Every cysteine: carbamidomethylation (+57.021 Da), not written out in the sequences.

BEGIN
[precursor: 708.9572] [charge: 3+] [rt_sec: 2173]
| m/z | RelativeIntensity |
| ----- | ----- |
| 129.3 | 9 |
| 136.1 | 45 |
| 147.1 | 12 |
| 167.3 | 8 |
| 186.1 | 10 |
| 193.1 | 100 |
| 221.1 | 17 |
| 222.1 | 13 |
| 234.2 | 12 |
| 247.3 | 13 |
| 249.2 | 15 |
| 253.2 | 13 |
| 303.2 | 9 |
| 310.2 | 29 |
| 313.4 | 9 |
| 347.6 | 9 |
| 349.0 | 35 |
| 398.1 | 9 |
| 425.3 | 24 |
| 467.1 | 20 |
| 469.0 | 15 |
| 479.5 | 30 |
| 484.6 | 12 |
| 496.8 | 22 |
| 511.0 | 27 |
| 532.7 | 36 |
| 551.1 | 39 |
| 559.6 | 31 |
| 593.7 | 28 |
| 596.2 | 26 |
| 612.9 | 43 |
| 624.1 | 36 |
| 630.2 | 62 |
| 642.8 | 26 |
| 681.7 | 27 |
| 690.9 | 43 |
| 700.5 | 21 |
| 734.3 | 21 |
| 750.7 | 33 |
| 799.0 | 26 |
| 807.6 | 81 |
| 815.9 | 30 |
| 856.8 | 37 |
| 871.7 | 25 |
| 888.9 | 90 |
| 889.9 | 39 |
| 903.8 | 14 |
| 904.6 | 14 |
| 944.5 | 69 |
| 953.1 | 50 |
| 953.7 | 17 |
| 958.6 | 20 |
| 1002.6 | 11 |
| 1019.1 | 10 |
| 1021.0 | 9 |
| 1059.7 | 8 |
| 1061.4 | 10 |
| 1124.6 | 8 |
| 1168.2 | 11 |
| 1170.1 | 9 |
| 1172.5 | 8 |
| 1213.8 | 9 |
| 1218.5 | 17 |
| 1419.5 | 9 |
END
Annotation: 136.1 -> imm(Y) | 147.1 -> y1 | 193.1 -> a2 | 221.1 -> b2 | 310.2 -> y2 | 313.4 -> b5++ | 349.0 -> b3 | 532.7 -> y8++ | 612.9 -> y9++ | 750.7 -> y11++ | 807.6 -> y12++ | 888.9 -> y13++ | 953.1 -> y14++ | 1061.4 -> b8
Candidate: GYQYIM(+15.99)ECDRHCGEYK (very strong, 99%)
PTMs: oxidation on M6
Elemental formula: C89H129N25O30S3
Monoisotopic mass: 2123.8499 Da
Error: -0.1 ppm
Bond coverage: 8 of 15
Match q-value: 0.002
Precursor neutral mass: 2123.850 Da

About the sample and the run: Organism of origin: Danio rerio. The sample: material: extracellular vesicles. Digestion enzyme: trypsin. Instrument = LTQ Orbitrap; fragmentation = HCD. Fragment masses are of low resolution, good to about 0.5 m/z.